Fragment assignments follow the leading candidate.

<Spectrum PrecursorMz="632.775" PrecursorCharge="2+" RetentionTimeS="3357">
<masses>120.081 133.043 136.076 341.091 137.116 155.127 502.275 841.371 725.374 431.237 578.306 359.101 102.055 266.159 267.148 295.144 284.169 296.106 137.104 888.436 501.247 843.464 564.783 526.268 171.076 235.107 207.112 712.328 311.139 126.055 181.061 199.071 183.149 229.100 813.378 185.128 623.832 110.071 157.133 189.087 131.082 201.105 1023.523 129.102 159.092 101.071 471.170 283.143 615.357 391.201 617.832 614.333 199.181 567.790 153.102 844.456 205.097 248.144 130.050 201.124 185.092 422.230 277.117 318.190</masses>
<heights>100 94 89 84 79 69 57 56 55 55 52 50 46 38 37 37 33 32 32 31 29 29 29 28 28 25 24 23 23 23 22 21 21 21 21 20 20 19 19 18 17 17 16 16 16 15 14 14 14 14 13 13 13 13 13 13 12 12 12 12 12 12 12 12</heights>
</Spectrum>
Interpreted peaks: 155.13 is y1 +K(+8.01); 284.17 is y2 +E; 431.24 is y3 +F; 578.31 is y4 +F; 725.37 is y5 +F; 888.44 is y6 +Y; 137.12 is y1-H2O; 266.16 is y2-H2O; 199.07 is b2-H2O; 359.10 is b3-H2O; 102.06 is a1; 189.09 is a2; 471.17 is int(C(+57.02)YF); 120.08 is imm. F; 133.04 is imm. C(cam); 136.08 is imm. Y
Candidate: ESC(+57.02)YFFFEK(+8.01)
Certainty: 0.99
Calculated mass: 1263.5362 Da
Bonds covered: 6 of 8
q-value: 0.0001
Protein match: DNA repair protein XRCC4 (XRCC4, Q13426)
Neutral mass: 1263.535 Da

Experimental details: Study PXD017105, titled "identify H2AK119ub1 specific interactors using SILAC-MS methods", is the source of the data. The sample originates from Homo sapiens. The sample: strain: HEK293T; material: nuclear extract pull-down; extract: mononucleosome pull-down, in-gel digest; bait: H2AK119ub1 mononucleosome and unmodified H2A mononucleosome mixed. Digestion of the proteins employed trypsin. The spectra come from Q Exactive, and fragmentation was by HCD.